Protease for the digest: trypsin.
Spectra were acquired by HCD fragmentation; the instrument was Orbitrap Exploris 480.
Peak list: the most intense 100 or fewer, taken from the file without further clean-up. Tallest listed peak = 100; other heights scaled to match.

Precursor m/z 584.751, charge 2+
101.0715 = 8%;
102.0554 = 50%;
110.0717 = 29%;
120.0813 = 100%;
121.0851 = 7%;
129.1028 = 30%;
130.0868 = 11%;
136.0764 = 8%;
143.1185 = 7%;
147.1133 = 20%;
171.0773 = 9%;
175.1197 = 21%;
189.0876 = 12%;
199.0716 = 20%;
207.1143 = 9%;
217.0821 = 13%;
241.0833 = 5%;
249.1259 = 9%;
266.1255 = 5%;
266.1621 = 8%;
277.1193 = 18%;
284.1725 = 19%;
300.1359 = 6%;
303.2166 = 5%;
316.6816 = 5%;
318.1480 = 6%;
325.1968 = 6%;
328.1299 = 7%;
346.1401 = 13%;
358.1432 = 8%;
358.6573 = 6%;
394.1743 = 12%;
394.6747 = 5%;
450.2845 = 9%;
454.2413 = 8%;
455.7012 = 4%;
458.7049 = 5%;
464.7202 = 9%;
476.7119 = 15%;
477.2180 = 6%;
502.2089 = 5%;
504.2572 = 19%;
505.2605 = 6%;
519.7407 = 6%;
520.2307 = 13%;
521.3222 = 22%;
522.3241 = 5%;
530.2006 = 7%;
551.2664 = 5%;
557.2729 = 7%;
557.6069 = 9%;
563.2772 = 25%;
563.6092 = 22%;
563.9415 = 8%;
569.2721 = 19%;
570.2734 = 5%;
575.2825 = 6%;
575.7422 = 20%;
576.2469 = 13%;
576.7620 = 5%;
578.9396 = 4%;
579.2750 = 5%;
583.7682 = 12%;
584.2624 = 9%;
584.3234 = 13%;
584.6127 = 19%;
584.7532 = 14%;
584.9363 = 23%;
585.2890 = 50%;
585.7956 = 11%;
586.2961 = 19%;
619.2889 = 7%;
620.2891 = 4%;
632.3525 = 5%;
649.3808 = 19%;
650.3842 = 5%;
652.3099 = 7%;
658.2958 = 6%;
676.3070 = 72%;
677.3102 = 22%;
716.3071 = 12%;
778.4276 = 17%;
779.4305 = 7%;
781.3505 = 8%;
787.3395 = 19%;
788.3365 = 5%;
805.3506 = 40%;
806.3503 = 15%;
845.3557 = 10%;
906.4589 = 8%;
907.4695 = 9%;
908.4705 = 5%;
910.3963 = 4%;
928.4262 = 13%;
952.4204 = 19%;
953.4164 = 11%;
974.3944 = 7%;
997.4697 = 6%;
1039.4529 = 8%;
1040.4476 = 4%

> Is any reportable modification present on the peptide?
None.

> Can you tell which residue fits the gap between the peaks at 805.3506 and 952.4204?
Between the peaks lies a gap of 147.0698, matching phenylalanine (F), for which the residue mass is 147.0684.

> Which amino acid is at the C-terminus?
Lysine [K].

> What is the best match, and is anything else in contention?
ESFEGDGYHK [0.99]

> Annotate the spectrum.
imm(F)	120.0813
y6	676.3070
a1	102.0554
y7	805.3506
y1-H2O	129.1028
imm(H)	110.0717
y6 13C	677.3102
y1	147.1133
precursor-H2O++	575.7422
b2-H2O	199.0716
y2	284.1725
y7-H2O	787.3395
y4	504.2572
y8	952.4204
internal-FE	277.1193
y7 13C	806.3503
y8++	476.7119
precursor++	584.7532
precursor-H2O++ 13C	576.2469
b2	217.0821
b3-H2O	346.1401
y9++	520.2307
a2	189.0876
y7-H2O++	394.1743
y8 13C	953.4164
y1-NH3	130.0868
internal-FE-CO	249.1259
y9	1039.4529
imm(Y)	136.0764
y2-H2O	266.1621
y5	619.2889
imm(F) 13C	121.0851
y6-H2O	658.2958
y8++ 13C	477.2180
y4 13C	505.2605
y7-H2O 13C	788.3365
y7-H2O++ 13C	394.6747
y9 13C	1040.4476
y5 13C	620.2891
Likely also present: RPAEDM(ox)EEEQAFKR, 3+, precursor 584.61. Ions: y1 175.1197, y2 303.2166, b3 325.1968, y3 450.2845, b4 454.2413, y4 521.3222, b5 569.2721, y5 649.3808, b6 716.3071, y6 778.4276, y7 907.4695, b8 974.3944